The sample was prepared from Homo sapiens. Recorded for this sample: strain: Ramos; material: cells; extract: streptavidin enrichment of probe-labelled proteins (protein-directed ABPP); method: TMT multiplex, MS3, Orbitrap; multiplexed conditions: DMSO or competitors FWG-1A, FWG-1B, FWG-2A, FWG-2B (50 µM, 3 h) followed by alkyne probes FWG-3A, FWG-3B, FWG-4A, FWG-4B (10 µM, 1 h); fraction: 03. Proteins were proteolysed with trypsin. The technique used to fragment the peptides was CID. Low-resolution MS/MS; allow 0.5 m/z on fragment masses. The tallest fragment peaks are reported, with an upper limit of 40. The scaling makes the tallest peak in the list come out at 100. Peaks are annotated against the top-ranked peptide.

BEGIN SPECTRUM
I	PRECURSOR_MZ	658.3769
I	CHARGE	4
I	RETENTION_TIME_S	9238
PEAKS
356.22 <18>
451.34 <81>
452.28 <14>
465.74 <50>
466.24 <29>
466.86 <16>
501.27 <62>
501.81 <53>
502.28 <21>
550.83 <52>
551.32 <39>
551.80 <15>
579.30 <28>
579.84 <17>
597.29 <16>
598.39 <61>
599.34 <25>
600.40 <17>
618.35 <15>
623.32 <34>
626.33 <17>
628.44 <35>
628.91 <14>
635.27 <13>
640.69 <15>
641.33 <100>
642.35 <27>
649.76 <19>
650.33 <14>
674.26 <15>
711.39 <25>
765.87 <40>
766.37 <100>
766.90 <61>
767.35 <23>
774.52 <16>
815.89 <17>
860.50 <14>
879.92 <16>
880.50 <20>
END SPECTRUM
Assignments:
| m/z | ion |
|---|---|
| 451.34 | y1 +K(tmtpro) |
| 598.39 | y2 +M(ox) |
| 711.39 | y3 +L |
| 356.22 | y3++ |
| 628.44 | y8++ |
| 766.37 | y11++ +GM(ox)A |
| 815.89 | y12++ +V |
| 879.92 | y14++ +GA |
| 618.35 | b3 +(tmtpro)-ITV |
| 774.52 | b5 +VG |
| 579.30 | b10++ |
| 860.50 | b15++ |
| 452.28 | y1 isotope |
| 599.34 | y2 isotope |
Matches:
1. (tmtpro)-ITVVGVGAVGM(ox)AC(cam)AISILM(ox)K(tmtpro) - 90%
Mods: a TMTpro tag on the N-terminus, oxidation on M11, carbamidomethylation on C13, oxidation on M19 and a TMTpro tag on K20; Mass error: -3.1 ppm; Cleavages seen: 11 of 19; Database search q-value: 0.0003; Protein: L-lactate dehydrogenase A chain (LDHA, P00338); Species: Homo sapiens; Measured neutral mass: 2629.478 Da; Residues the ladder does not order: I1-V3, V4-G5, G7-A8, M11-A12, C13-I15, S16-I17